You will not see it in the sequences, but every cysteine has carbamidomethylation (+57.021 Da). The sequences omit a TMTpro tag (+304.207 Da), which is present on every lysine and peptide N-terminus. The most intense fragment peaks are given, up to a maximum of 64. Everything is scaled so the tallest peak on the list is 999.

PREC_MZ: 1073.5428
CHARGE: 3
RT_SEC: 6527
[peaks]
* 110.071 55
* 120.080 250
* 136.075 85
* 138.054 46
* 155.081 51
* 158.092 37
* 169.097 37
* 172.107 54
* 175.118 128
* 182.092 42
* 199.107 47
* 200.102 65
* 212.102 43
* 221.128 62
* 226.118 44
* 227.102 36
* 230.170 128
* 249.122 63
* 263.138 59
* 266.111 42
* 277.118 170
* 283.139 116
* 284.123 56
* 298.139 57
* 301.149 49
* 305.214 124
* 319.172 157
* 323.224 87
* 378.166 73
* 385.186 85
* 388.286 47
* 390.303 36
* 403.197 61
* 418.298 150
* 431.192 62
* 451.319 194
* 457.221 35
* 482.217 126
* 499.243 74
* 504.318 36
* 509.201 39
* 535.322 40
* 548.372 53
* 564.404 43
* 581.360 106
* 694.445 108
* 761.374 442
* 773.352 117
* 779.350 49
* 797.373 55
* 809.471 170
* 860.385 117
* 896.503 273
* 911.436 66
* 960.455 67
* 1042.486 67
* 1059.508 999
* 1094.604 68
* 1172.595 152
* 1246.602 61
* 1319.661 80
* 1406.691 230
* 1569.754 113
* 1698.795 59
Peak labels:
  175.118 y1
  319.172 y3
  773.352 y8
  860.385 y9
  1246.602 y13
  418.298 b1
  581.360 b2
  694.445 b3
  809.471 b4
  896.503 b5
  1094.604 b7
  158.092 y1-NH3
  266.111 y6-NH3++
  390.303 a1
  283.139 int PQG
  120.080 immonium F
  136.075 immonium Y
  305.214 intact tag
Proposed peptide: IYIDSPTNTSISAASFSSLVSPQGGDGSR
Assignment confidence: 90%
Chemical formula: C132[13C]7H221N35[15N]2O50 | Monoisotopic mass: 3217.6064 Da | Share of listed intensity explained: 32% | Bonds covered: 11 of 28 | Source protein: Sphingomyelin phosphodiesterase 3 (Smpd3, Q9JJY3) | Order not fixed by the main ion series: P6-T7, N8-F16, S17-V20, P22-D26, G27-S28

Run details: This sample is of Mus musculus origin. The sample: material: chondrocytes; extract: total protein (unenriched); fraction: 10. Protease: trypsin. The instrument used was Orbitrap Fusion Lumos.